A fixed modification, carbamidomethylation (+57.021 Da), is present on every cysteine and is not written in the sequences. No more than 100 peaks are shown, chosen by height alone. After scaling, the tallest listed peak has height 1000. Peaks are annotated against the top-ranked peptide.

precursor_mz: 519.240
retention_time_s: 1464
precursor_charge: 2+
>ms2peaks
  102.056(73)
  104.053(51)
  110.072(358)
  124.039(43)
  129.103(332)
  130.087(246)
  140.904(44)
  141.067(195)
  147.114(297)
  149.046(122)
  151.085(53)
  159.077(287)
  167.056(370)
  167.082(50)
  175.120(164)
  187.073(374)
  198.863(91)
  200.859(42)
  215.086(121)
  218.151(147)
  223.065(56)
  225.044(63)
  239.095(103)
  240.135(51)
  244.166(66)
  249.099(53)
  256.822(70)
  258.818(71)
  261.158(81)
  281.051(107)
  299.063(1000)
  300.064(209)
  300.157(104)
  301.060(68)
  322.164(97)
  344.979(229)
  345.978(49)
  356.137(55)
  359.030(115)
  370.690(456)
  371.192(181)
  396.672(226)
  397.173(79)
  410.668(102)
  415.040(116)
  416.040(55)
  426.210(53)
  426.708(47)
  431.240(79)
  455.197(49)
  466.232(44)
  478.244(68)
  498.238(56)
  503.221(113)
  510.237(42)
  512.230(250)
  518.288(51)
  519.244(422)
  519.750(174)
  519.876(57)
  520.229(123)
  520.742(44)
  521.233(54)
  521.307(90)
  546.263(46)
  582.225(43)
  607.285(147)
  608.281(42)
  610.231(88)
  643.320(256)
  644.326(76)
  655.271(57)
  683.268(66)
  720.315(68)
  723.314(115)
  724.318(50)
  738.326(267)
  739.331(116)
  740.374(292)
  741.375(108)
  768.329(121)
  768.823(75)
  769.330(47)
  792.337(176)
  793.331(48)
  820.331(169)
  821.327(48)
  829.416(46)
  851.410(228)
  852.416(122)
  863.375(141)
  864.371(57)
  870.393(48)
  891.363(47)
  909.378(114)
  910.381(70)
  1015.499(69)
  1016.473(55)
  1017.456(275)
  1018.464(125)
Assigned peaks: 147.114 is y1 +K, 218.151 is y2 +A, 607.285 is y5 +E(+21.98)TH, 738.326 is y6 +M, 851.410 is y7 +L, 426.210 is y7^2+, 187.073 is b2 +GE, 300.157 is b3 +L, 582.225 is b5 +ME(+21.98), 683.268 is b6 +T, 820.331 is b7 +H, 410.668 is b7^2+, 891.363 is b8 +A, 129.103 is y1-H2O, 130.087 is y1-NH3, 720.315 is y6-H2O, 159.077 is a2, 792.337 is a7, 863.375 is a8, 510.237 is precursor-H2O^2+, 519.244 is precursor^2+, 102.056 is immonium E, 104.053 is immonium M, 110.072 is immonium H, 426.708 is y7^2+ 13C, 519.750 is precursor^2+ 13C, 739.331 is y6 13C, 852.416 is y7 13C
Plausible peptides:
1. GELMETHAK, carrying a sodium ion in place of a proton (+21.982 Da) at an undetermined site, 90%
Measured neutral mass: 1036.465 Da

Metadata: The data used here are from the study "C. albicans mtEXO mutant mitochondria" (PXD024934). This sample is of Candida albicans origin. Sample details: material: isolated mitochondria; extract: FASP trypsin digest. The peptides result from digestion with trypsin. Peptides were fragmented with HCD and the spectra were recorded on LTQ Orbitrap Elite.